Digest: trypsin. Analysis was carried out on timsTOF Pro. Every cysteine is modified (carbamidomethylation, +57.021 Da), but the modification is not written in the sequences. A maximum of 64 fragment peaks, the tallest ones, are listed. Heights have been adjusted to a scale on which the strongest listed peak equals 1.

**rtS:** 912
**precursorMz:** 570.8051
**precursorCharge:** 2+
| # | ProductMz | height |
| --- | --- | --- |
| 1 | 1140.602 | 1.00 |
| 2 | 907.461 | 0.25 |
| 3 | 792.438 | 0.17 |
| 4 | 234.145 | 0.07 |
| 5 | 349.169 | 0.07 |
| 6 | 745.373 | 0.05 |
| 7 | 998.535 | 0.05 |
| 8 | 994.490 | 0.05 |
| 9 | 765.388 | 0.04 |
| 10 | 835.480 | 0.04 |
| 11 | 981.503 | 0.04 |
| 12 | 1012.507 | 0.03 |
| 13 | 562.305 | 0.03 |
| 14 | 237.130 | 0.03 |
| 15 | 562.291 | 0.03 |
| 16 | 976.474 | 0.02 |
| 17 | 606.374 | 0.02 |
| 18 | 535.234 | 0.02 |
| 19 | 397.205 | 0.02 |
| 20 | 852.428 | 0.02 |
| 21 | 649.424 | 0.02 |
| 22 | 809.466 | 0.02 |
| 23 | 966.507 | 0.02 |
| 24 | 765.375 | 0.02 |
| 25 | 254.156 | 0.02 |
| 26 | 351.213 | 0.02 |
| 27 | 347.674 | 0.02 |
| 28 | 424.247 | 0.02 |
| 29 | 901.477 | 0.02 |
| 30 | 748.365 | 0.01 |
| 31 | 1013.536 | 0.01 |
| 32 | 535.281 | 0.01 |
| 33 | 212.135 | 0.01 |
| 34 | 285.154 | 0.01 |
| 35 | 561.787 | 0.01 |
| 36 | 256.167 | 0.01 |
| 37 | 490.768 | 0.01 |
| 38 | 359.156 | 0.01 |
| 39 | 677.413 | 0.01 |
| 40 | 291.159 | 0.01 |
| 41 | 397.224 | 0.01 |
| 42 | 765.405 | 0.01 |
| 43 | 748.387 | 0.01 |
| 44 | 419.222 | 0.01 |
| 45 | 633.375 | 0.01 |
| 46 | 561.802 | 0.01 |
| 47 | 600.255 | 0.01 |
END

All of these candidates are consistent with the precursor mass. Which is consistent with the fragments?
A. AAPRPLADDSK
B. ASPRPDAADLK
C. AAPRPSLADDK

Answer: A (AAPRPLADDSK).

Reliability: almost certain
Fragment annotation: 212.14 (a3) | 234.15 (y2) | 349.17 (y3) | 351.21 (int PRP) | 490.77 (y9-H2O^2) | 535.23 (y5) | 535.28 (y10^2) | 561.80 (p-H2O^2) | 562.29 (p-NH3^2) | 606.37 (b6) | 677.41 (b7) | 745.37 (y7) | 792.44 (b8) | 901.48 (y8) | 907.46 (b9) | 966.51 (a10) | 976.47 (b10-H2O) | 981.50 (y9-NH3) | 994.49 (b10) | 998.54 (y9) | 1140.60 (p)